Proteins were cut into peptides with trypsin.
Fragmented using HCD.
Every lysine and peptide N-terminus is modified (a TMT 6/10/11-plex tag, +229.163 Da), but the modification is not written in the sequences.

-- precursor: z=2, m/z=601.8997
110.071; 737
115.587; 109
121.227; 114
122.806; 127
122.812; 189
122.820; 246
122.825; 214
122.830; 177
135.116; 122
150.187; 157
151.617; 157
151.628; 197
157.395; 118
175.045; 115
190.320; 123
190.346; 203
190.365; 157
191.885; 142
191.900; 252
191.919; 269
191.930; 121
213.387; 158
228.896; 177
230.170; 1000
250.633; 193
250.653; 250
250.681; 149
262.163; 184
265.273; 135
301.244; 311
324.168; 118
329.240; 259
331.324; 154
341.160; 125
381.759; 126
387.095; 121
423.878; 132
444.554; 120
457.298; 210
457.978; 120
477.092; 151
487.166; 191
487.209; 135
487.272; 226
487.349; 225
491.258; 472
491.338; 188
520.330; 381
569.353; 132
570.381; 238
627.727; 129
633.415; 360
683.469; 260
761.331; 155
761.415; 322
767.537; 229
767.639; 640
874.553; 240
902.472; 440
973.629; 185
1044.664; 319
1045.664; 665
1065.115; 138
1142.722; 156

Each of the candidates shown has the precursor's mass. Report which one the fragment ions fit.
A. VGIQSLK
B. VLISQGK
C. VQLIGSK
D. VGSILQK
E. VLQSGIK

Pick C, VQLIGSK.

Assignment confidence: fairly confident
Identified fragments: intact tag = 230.170; a1 = 301.244; b1 = 329.240; b2 = 457.298; y3 = 520.330; b3 = 570.381; y4 = 633.415; b4 = 683.469; y6 = 874.553